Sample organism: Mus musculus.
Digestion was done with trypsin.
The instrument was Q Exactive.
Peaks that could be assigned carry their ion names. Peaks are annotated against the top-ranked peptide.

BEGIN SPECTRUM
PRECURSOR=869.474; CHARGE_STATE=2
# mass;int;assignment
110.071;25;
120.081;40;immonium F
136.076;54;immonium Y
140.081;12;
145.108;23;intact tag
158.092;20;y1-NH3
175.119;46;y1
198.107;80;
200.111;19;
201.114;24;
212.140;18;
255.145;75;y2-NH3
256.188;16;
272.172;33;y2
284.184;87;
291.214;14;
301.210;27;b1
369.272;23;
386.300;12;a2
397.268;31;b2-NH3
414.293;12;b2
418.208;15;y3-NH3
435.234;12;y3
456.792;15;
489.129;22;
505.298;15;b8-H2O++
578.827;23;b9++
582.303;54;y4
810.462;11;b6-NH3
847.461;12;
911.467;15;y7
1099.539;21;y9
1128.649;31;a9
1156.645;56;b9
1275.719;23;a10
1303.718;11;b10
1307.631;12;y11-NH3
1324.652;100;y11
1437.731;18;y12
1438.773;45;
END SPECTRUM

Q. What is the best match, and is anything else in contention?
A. [iTRAQ4plex]-RIPQSTLSEFYPR
Confidence in the match: confident

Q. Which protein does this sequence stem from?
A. V-type proton ATPase subunit B, brain isoform (Atp6v1b2, P62814), residues 494 to 506.

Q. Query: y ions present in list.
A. y1, y2, y3, y4, y7, y9, y11 and y12.

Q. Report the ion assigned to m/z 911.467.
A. What appears at m/z 911.467 is y7, namely the last 7 residues (LSEFYPR), charge 1+.